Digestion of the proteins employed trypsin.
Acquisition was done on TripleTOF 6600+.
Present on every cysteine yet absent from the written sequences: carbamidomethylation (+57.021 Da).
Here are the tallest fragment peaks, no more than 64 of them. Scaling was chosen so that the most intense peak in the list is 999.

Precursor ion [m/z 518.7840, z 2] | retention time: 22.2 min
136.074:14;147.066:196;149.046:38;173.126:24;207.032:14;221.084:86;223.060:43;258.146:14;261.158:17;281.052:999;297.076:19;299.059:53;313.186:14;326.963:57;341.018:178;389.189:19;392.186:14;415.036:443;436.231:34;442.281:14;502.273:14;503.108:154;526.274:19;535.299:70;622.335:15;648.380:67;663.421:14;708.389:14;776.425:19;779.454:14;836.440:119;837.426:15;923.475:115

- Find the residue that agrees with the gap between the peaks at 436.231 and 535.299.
  The difference is 99.068, which corresponds to valine (V), residue mass 99.068.

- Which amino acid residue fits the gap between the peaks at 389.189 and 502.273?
  The interval measures 113.084 and matches leucine or isoleucine (L/I), residue mass 113.084.

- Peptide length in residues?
  Its length is 9 residues.

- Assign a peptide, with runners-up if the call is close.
  ISGMIVFNR - 0.99

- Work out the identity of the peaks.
  436.231	y3
535.299	y4
648.380	y5
836.440	y7
923.475	y8
258.146	b3
389.189	b4
502.273	b5
173.126	a2

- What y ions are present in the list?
  y3, y4, y5, y7 and y8.